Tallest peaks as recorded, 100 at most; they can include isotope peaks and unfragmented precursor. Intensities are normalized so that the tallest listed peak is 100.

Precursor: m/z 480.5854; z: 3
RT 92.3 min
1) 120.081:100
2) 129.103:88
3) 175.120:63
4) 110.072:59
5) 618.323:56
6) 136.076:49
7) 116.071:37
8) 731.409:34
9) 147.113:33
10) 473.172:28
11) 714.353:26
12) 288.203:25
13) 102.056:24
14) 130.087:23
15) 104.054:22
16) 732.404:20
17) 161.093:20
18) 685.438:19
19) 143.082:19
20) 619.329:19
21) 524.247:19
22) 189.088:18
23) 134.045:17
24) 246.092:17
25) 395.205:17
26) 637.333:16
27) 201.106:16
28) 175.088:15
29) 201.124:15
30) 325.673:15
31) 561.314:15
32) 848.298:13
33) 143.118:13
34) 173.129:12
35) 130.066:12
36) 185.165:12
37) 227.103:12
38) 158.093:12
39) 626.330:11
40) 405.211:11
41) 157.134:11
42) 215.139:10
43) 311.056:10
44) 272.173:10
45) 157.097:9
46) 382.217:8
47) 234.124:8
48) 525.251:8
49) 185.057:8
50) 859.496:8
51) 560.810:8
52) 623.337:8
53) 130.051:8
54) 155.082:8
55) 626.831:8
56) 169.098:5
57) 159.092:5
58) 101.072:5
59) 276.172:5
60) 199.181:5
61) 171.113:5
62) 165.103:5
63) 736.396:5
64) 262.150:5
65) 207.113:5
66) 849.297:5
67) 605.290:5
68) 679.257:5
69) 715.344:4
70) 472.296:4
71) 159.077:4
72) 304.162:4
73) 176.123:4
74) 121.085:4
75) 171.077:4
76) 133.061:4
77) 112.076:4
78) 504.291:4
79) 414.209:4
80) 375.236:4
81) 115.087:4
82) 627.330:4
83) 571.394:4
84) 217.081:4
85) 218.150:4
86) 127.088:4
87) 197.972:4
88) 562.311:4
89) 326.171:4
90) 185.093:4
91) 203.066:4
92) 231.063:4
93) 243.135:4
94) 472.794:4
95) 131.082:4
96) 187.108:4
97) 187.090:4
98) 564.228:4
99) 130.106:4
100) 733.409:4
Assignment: STMNFKIGGVTER
Chance of being right: 0.99
Molecular formula: C61H102N18O20S | Calculated mass: 1438.7238 Da | Mass error: +7.3 ppm | Cleavages seen: 8 of 12 | Residues whose order the peaks leave open: S1-T2, N4-F5, G8-V10
Ions assigned: 102.056 = imm(E), 104.054 = imm(M), 120.081 = imm(F), 121.085 = imm(F) isotope, 158.093 = y1-NH3, 161.093 = a2, 171.077 = b2-H2O, 175.120 = y1, 176.123 = y1 isotope, 189.088 = b2, 304.162 = y2, 405.211 = y3, 560.810 = y10^2+, 618.323 = y6, 619.329 = y6 isotope, 626.330 = y11^2+, 626.831 = y11^2+ isotope, 627.330 = y11^2+ 2nd isotope, 731.409 = y7, 859.496 = y8

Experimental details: Species sampled: Homo sapiens. Sample conditions: method: Q Exactive, LC-MS/MS. Proteolysis was carried out with trypsin. Fragment ions were generated by HCD.